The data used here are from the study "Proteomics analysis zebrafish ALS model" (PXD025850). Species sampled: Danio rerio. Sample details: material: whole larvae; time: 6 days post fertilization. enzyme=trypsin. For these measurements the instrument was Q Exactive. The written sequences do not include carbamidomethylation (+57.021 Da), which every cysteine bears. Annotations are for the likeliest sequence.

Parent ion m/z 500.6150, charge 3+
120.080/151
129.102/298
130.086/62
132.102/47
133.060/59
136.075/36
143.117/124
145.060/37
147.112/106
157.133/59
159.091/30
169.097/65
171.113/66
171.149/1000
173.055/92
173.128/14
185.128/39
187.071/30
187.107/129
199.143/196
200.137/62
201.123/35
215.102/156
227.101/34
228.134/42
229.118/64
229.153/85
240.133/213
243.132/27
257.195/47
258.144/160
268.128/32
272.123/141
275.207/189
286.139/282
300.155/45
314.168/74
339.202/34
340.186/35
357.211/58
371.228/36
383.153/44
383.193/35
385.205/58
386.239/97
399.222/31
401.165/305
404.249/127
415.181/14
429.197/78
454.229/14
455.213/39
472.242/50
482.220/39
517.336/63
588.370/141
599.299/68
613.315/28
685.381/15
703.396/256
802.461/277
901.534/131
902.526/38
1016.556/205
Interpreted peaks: {"y1 +K": 147.112, "y2 +K": 275.207, "y3 +E": 404.249, "y4 +I": 517.336, "y5 +A": 588.370, "y6 +D": 703.396, "y7 +V": 802.461, "y8 +V": 901.534, "y9 +D": 1016.556, "b2 +VV": 199.143, "b3 +D": 314.168, "b6 +GLD": 599.299, "y1-H2O": 129.102, "y1-NH3": 130.086, "y2-H2O": 257.195, "y3-H2O": 386.239, "y6-H2O": 685.381, "a2": 171.149, "int GL-CO": 143.117, "int DG-CO": 145.060, "int AI-CO": 157.133, "int GL": 171.113, "int DG": 173.055, "int AI": 185.128, "int DA": 187.071, "int VD-CO": 187.107, "int LD-CO": 201.123, "int VD": 215.102, "int LD": 229.118, "int EK-H2O": 240.133, "int IE": 243.132, "int EK": 258.144, "int VDG": 272.123, "int DGL": 286.139, "int DAI": 300.155, "int IEK": 371.228, "int VDGL": 385.205, "int VDAI": 399.222, "int DGLD": 401.165, "int DVVD": 429.197}
First choice: VVDGLDVVDAIEKK - 99%
Modifications: none
Molecular formula: C66H114N16O23
Error: -0.7 ppm
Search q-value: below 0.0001
Measured neutral mass: 1498.823 Da
Order not shown by the fragments: G4-L5